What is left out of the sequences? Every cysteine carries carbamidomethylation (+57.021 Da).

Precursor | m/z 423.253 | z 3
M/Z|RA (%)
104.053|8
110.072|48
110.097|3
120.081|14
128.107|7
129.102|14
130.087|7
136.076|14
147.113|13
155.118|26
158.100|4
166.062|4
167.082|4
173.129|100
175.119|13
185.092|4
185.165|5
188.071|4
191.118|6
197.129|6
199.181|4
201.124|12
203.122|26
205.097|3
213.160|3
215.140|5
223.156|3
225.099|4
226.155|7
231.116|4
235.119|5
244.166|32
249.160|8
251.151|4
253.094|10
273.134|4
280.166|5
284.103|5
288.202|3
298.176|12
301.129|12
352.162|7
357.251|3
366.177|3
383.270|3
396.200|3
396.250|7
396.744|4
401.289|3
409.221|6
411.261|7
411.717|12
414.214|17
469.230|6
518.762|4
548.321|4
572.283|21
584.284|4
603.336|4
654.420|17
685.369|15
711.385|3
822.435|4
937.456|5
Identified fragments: 147.113 y1, 244.166 y2, 357.251 y3, 654.420 y6, 201.124 b2, 711.385 b6, 129.102 y1-H2O, 130.087 y1-NH3, 226.155 y2-H2O, 173.129 a2, 167.082 int PS-H2O, 185.092 int PS, 235.119 int HP, 273.134 int YH-CO, 280.166 int PSI-H2O, 298.176 int PSI, 301.129 int YH, 411.261 int PSIL, 414.214 int IYH, 110.072 immonium H, 136.076 immonium Y
Match: SIIYHPSILPK 99%
Modified residues: none
Chemical formula: C61H98N14O15
Monoisotopic mass: 1266.7336 Da
Backbone bonds with an ion: 6 of 10
Taxon: Caenorhabditis elegans
Residues whose order the peaks leave open: S1-I2, I3-H5, S7-I8
Looks chimeric with: VMVDHLYSFR, charge 3, m/z 422.88; its peaks: 175.119 y1, 231.116 b2, 409.221 y3, 572.283 y4, 685.369 y5, 937.456 y7

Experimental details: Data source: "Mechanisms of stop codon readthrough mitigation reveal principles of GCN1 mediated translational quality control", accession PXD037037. Species listed for the study: Caenorhabditis elegans and Homo sapiens. Protease for the digest: trypsin. MS2 spectra: HCD, acquired on Q Exactive HF.